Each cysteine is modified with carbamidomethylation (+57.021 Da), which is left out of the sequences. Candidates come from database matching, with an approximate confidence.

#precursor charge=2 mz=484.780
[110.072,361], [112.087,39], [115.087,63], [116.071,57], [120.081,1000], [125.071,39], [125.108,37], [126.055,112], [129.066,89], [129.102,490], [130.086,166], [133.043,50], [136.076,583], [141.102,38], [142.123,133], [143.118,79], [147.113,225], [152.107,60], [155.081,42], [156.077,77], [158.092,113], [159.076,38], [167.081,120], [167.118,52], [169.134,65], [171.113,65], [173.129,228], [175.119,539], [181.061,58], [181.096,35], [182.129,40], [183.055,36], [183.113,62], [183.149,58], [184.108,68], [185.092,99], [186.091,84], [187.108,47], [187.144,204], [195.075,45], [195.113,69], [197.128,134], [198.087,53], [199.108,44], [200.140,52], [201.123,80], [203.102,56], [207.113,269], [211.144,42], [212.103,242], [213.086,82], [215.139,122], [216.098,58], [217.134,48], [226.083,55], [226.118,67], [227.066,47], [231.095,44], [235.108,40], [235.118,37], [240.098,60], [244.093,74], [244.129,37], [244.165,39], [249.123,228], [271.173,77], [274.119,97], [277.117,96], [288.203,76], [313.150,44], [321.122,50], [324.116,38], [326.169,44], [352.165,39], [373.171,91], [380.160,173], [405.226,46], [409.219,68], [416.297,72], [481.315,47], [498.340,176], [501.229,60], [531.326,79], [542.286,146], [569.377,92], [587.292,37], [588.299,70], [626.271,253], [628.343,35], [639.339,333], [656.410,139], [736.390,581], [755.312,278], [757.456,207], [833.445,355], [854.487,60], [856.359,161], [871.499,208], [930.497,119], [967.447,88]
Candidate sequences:
#1 PNTSAPILR	very strong, 99%
Mods: none | Formula: C42H73N13O13 | Calculated monoisotopic mass: 967.5451 Da | Intensity explained: 17% | Bond coverage: 7 of 8 | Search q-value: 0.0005 | Observed mass: 967.545 Da | Order not fixed by the main ion series: P6-I7
Fragment matches: imm R-NH3 at 112.087; y1-NH3 at 158.092; y1 at 175.119; a2 at 184.108; b2-NH3 at 195.075; b2 at 212.103; y2-NH3 at 271.173; y2 at 288.203; b3 at 313.150; y4-NH3 at 481.315; y4 at 498.340; y5 at 569.377; y6 at 656.410; y7 at 757.456; y8 at 871.499

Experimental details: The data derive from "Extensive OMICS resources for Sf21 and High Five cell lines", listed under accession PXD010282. Organisms in this study: Spodoptera frugiperda and Trichoplusia ni. Conditions of this sample: strain: Sf21; material: cells; extract: tryptic peptides, high pH reversed-phase prefractionated; method: MaxQuant Andromeda peak list, HCD FTMS. Proteins were cut into peptides with trypsin. Note that fragments of known charge are reported as if singly charged.